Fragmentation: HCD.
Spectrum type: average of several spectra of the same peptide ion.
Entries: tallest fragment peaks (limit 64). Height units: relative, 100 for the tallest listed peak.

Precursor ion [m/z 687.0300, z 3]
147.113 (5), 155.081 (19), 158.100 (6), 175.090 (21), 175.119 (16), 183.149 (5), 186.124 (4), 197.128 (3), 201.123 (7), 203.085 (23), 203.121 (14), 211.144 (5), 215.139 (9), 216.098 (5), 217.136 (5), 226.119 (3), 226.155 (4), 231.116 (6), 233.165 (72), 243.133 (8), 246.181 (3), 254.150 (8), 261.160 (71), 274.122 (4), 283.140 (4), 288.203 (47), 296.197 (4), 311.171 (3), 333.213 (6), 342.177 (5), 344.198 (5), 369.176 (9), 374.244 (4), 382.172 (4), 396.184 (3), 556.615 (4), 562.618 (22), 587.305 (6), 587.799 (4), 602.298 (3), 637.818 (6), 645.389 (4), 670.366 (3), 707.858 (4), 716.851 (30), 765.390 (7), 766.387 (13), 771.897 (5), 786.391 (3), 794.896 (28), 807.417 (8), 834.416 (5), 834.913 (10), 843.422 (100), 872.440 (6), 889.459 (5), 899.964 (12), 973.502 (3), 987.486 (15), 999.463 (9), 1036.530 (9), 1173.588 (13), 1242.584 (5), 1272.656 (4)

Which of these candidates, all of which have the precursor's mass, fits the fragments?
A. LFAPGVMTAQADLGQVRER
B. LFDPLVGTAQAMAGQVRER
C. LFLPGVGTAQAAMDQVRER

Candidate C.

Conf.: confident, 99%
Identified fragments: 175.119 -> y(1), 344.198 -> y(5) 2+, 602.298 -> y(10) 2+, 637.818 -> y(11) 2+, 716.851 -> y(13) 2+, 766.387 -> y(14) 2+, 794.896 -> y(15) 2+, 843.422 -> y(16) 2+, 562.618 -> y(16) 3+, 899.964 -> y(17) 2+, 973.502 -> y(18) 2+, 261.160 -> b(2), 374.244 -> b(3), 670.366 -> y(5)-NH3, 786.391 -> y(15)-NH3 2+, 834.416 -> y(16)-H2O 2+, 834.913 -> y(16)-NH3 2+, 233.165 -> a(2), 155.081 -> int PG, 175.090 -> int AM-CO, 183.149 -> int LP-CO, 203.085 -> int AM, 211.144 -> int LP, 254.150 -> int PGV, 274.122 -> int AAM, 311.171 -> int PGVG, 342.177 -> int AQAA